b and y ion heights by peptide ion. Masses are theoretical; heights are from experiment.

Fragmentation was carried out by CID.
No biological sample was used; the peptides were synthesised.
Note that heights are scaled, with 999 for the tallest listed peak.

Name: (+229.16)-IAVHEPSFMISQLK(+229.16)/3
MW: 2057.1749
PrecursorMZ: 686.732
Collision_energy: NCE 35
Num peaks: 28
325.713 50 b4^2+
343.254 20 b1
376.276 390 y1
390.234 150 b5^2+
414.291 20 b2
438.761 70 b6^2+
474.791 10 y6^2+
482.277 70 b7^2+
489.360 420 y2
513.360 90 b3
548.325 50 y7^2+
555.811 230 b8^2+
617.418 240 y3
621.331 999 b9^2+
640.368 250 y9^2+
650.419 130 b4
704.450 709 y4
721.389 160 b11^2+
773.418 20 y11^2+
779.461 400 b5
785.418 420 b12^2+
817.534 280 y5
841.961 480 b13^2+
948.575 100 y6
1095.643 30 y7
1110.615 20 b8
1241.655 20 b9
1279.728 40 y9

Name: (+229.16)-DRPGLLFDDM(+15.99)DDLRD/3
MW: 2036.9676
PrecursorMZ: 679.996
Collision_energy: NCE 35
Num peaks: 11
345.197 26 b1
403.230 552 y3
514.808 26 b7^2+
518.257 105 y4
572.322 447 b8^2+
629.835 421 b9^2+
635.766 158 y10^2+
760.866 131 b11^2+
780.319 79 y6
818.380 999 b12^2+
895.346 79 y7

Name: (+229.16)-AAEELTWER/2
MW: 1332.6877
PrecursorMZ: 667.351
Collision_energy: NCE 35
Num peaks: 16
301.207 270 b1
304.162 50 y2
372.244 240 b2
417.211 20 y6^2+
490.241 130 y3
501.287 649 b3
591.289 170 y4
630.330 999 b4
704.373 809 y5
743.414 579 b5
833.415 500 y6
844.461 899 b6
962.458 220 y7
1030.541 200 b7
1033.495 490 y8
1159.583 769 b8

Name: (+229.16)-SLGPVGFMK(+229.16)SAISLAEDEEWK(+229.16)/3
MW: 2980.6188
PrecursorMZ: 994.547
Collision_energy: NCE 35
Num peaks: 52
317.202 140 b1
376.276 320 y1
430.286 160 b2
468.237 20 y5^2+
487.308 250 b3
532.759 20 y6^2+
562.355 480 y2
568.277 10 y7^2+
584.361 40 b4
624.819 20 y8^2+
668.335 30 y9^2+
683.429 200 b5
688.412 360 b9^2+
691.398 270 y3
731.928 500 b10^2+
740.450 120 b6
760.396 50 y11^2+
767.447 929 b11^2+
803.912 130 y12^2+
820.440 729 y4
823.989 370 b12^2+
867.505 809 b13^2+
887.519 200 b7
924.047 529 b14^2+
935.467 400 y5
959.565 569 b15^2+
982.541 110 y13^2+
1018.559 160 b8
1024.087 430 b16^2+
1048.061 130 y14^2+
1064.510 330 y6
1081.600 999 b17^2+
1121.595 100 y15^2+
1135.547 509 y7
1146.121 370 b18^2+
1150.106 320 y16^2+
1199.640 90 y17^2+
1210.643 529 b19^2+
1248.631 809 y8
1276.677 509 y19^2+
1303.682 160 b20^2+
1333.219 60 y20^2+
1335.663 569 y9
1375.817 50 b9
1448.747 150 y10
1462.849 30 b10
1519.784 70 y11
1533.886 40 b11
1606.816 90 y12
1646.970 60 b12
1734.002 40 b13
1847.087 20 b14

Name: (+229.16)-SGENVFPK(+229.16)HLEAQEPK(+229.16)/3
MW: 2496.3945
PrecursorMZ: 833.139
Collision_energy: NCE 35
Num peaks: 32
317.202 20 b1
374.224 20 b2
376.276 80 y1
473.328 769 y2
503.266 100 b3
602.371 100 y3
617.309 130 b4
659.382 280 b8^2+
716.378 260 b5
727.911 519 b9^2+
730.430 120 y4
769.459 80 y9^2+
784.453 470 b10^2+
801.467 779 y5
817.985 589 y10^2+
848.975 480 b11^2+
863.446 300 b6
884.493 280 b12^2+
891.519 110 y11^2+
930.509 230 y6
941.054 90 y12^2+
948.523 290 b13^2+
960.499 20 b7
998.075 170 y13^2+
1013.044 999 b14^2+
1043.593 150 y7
1061.570 20 b15^2+
1062.596 40 y14^2+
1091.107 40 y15^2+
1180.652 120 y8
1317.757 30 b8
1634.963 40 y10